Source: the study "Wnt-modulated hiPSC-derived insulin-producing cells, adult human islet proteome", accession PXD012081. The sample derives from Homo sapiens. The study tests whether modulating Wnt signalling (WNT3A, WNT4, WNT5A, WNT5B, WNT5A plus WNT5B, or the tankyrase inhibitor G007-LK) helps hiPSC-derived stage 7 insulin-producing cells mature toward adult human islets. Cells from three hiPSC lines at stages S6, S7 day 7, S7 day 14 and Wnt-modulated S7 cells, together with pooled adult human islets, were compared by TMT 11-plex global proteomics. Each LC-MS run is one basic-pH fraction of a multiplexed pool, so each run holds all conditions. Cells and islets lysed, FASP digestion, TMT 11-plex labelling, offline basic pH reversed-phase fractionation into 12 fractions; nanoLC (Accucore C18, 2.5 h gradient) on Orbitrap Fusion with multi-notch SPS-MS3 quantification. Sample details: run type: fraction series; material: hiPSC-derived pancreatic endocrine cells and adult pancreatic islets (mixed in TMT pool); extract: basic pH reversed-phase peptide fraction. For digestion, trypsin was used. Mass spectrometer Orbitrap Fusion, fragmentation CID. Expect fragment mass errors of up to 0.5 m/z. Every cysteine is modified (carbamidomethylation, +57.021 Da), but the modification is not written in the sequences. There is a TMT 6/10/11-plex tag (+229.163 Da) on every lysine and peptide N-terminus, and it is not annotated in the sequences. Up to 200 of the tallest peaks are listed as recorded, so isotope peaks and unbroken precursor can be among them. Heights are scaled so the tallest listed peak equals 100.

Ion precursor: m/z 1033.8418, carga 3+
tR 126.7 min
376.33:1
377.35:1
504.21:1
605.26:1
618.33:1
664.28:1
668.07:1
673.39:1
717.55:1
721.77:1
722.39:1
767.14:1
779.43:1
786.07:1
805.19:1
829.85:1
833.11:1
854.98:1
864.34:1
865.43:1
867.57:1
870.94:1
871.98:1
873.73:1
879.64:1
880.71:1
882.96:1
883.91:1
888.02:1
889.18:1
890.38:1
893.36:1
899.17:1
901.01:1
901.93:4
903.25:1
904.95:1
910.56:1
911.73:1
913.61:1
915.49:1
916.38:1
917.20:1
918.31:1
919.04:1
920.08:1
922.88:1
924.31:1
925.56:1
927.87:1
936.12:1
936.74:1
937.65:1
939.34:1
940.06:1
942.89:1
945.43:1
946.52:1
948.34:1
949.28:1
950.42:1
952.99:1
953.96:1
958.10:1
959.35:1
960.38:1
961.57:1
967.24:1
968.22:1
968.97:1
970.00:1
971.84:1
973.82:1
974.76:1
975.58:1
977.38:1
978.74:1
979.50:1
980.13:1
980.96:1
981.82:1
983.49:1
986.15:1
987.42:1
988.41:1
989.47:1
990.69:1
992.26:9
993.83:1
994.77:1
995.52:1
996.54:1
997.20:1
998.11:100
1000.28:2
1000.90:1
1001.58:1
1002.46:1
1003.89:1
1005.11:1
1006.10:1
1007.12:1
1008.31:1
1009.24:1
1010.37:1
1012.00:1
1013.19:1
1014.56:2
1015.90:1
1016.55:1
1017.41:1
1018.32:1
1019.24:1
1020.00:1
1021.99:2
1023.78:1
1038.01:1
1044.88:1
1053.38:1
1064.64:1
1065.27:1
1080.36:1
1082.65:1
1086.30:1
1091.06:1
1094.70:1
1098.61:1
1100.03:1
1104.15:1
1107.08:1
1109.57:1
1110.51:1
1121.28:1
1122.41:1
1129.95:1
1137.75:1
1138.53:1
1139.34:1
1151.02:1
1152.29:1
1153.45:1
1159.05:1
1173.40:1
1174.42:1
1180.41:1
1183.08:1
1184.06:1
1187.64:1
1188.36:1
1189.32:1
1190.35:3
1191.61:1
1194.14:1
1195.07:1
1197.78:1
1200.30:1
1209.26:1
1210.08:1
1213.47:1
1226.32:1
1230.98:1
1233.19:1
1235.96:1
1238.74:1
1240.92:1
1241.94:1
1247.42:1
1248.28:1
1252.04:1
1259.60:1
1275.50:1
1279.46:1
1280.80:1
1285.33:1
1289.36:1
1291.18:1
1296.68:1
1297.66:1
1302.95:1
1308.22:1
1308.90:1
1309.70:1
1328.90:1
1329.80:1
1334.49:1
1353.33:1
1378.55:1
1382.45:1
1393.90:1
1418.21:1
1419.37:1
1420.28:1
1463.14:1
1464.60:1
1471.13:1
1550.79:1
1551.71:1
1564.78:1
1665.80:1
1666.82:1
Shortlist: unidentified